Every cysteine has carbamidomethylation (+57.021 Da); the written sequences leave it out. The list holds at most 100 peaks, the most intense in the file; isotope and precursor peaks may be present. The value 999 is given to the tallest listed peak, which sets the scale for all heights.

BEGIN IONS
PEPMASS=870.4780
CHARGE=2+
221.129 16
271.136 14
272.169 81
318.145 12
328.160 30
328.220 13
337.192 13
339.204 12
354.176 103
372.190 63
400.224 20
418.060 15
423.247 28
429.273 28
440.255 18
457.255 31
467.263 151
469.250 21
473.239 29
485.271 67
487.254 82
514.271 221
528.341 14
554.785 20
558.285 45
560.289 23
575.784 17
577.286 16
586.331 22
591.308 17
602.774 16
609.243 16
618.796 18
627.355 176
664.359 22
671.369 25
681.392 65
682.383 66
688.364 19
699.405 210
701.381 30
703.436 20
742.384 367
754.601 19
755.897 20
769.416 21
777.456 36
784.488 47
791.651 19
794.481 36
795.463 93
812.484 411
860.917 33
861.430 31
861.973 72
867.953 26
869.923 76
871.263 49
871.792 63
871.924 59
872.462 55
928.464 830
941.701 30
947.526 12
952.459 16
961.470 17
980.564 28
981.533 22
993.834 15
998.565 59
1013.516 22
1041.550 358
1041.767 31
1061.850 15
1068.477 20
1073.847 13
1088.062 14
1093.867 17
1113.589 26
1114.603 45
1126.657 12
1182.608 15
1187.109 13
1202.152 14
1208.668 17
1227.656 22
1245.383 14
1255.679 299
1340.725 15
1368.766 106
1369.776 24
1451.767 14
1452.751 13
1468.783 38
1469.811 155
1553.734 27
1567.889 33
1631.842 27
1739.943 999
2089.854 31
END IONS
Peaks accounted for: 272.169: y2; 400.224: y3; 457.255: y4; 514.271: y5; 627.355: y6; 742.384: y7; 928.464: y8; 1041.550: y9; 1255.679: y10; 1368.766: y11; 1469.811: y12; 271.136: b3; 372.190: b4; 485.271: b5; 699.405: b6; 812.484: b7; 998.565: b8; 1113.589: b9; 1340.725: b12; 1468.783: b13; 354.176: b4-H2O; 467.263: b5-H2O; 681.392: b6-H2O; 682.383: b6-NH3; 794.481: b7-H2O; 795.463: b7-NH3; 980.564: b8-H2O; 981.533: b8-NH3; 1208.668: b10-H2O; 1451.767: b13-NH3; 784.488: a7; 861.973: precursor-NH3++; 1739.943: precursor; 328.220: internal-IK[hydroxyisobutyryl]; 429.273: internal-TIK[hydroxyisobutyryl]; 528.341: internal-VTIK[hydroxyisobutyryl]; 1369.776: y11 iso1
Peptide: GNVTIK[hydroxyisobutyryl]LWDIGGQPR
Reliability: uncertain
Not ruled out: GNVTIK[hydroxyisobutyryl]IWDIGGQPR (uncertain)

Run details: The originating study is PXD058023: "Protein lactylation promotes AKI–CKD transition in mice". The origin of the sample is Mus musculus. Recorded for this sample: material: kidney. Proteins were proteolysed with trypsin. The instrument was timsTOF Pro. These are deconvoluted peaks, so an ion of higher charge, the precursor included, can appear at its 1+ m/z.